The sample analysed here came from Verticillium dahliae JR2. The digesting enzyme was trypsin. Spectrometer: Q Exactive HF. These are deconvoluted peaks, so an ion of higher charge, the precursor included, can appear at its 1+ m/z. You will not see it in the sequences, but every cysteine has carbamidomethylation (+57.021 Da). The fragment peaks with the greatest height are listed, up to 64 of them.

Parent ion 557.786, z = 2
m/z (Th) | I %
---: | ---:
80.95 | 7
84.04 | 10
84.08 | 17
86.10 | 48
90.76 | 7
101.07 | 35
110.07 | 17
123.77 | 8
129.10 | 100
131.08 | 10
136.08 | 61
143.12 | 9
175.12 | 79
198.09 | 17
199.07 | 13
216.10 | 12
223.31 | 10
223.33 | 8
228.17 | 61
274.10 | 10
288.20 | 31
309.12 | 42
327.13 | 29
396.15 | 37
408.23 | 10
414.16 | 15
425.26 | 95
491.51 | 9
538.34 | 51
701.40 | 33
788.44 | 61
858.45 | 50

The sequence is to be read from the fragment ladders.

Precursor record: m/z 557.786 | charge 2+ | neutral mass 1113.557 Da.

y series, C-terminal end first, starting from the mass of water plus a proton (19.018):
y1 175.12: +156.10 = R
y2 288.20: +113.08 = L/I
y3 425.26: +137.06 = H
y4 538.34: +113.08 = L/I
y5 701.40: +163.06 = Y
y6 788.44: +87.04 = S
Gap from the last y ion to MH+: 326.12 = maybe Y + Y

b series, read from the N-terminus, starting from a proton (1.007):
b? 199.07: +198.06 = residues not identified by this step
b? 327.13: +128.06 = Q
b? 414.16: +87.03 = S

Result: <198.06>QSYLHLR, incomplete where a mass is shown. Any L could be I.

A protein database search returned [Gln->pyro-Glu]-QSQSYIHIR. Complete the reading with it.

- [Gln->pyro-Glu]-QS: calculated 198.064, observed 198.06
Whole peptide: calculated 1113.557 Da, measured 1113.557.

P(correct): 99%
Identified fragments: 175.12: y1 | 288.20: y2 | 425.26: y3 | 538.34: y4 | 701.40: y5 | 788.44: y6 | 199.07: b2 | 327.13: b3 | 414.16: b4 | 408.23: y3-NH3 | 309.12: b3-H2O | 396.15: b4-H2O | 84.04: a1 | 198.09: internal SQ-H2O | 216.10: internal SQ | 86.10: immonium L/I | 101.07: immonium Q | 110.07: immonium H | 136.08: immonium Y